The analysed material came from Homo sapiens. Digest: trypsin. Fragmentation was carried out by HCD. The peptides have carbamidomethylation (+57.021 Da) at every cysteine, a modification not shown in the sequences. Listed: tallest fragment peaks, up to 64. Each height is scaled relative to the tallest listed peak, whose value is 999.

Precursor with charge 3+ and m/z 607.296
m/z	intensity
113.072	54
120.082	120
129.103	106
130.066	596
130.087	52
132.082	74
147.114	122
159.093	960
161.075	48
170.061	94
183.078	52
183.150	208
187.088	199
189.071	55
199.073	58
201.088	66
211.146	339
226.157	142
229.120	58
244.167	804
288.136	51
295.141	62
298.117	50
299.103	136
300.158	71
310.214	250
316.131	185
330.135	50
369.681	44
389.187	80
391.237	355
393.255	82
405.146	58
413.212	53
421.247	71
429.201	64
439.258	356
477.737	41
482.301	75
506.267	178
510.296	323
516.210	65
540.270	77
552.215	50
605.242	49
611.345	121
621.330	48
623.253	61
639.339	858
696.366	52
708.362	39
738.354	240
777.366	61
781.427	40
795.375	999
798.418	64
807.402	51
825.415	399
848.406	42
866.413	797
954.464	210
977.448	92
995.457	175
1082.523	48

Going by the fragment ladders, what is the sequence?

Precursor m/z = 607.296, charge = 3+, neutral mass = 1818.866 Da.

Reading the y ions from the C-terminus, with water plus a proton (19.018) as the start:
y1 147.114: +128.096 = K
y2 244.167: +97.053 = P
y3 391.237: +147.070 = F
y4 506.267: +115.030 = D
y6 738.354: +232.087 = a gap (could be M + T, in either order)
y7 795.375: +57.021 = G
y8 866.413: +71.038 = A
y9 995.457: +129.044 = E
Remaining mass between the last y ion and MH+: 824.42 = a gap, not read here

For the b series, read from the N-terminus and start from a proton (1.007):
b2 211.146: +210.139 = a gap (could be L/I + P, in either order)
b3 310.214: +99.068 = V
b4 439.258: +129.044 = E
b5 510.296: +71.038 = A
b6 639.339: +129.043 = E
b7 825.415: +186.076 = W
b8 954.464: +129.049 = E
b(n) 1082.523: +128.059 = a gap (could be Q, or A + G, in either order)

Putting the steps together: {210.139}VEAEWEAG{232.087}DFPK. This is not a full sequence.

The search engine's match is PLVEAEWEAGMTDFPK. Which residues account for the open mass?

210.139 Da is PL, whose residues add up to 210.137.
232.087 Da is MT, whose residues add up to 232.088.
Peptide mass: 1818.850 Da (calculated).

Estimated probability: 99%
Peak annotations: y7 at 795.375, imm(W) at 159.093, b6 at 639.339, y2 at 244.167, y8 at 866.413, b7 at 825.415, b4 at 439.258, y3 at 391.237, b2 at 211.146, b5 at 510.296, b3 at 310.214, y6 at 738.354, b8 at 954.464, a2 at 183.150, int(EW) at 316.131, y4 at 506.267, y9 at 995.457, y2-18 at 226.157, y1 at 147.114, a6 at 611.345, imm(F) at 120.082, y1-18 at 129.103, y9-18 at 977.448, y7-18^2+ at 389.187, a5 at 482.301, int(VEA) at 300.158, b4-18 at 421.247, int(EA) at 201.088, int(EAEW) at 516.210, int(VEAE) at 429.201, y7-18 at 777.366, int(VE) at 229.120, int(GMTD) at 405.146, int(GM) at 189.071, y1-17 at 130.087, int(EA-18) at 183.078, b7-18 at 807.402, int(EW-28) at 288.136, b6-18 at 621.330, int(GM-28) at 161.075, b10 at 1082.523, y6^2+ at 369.681, y8-18 at 848.406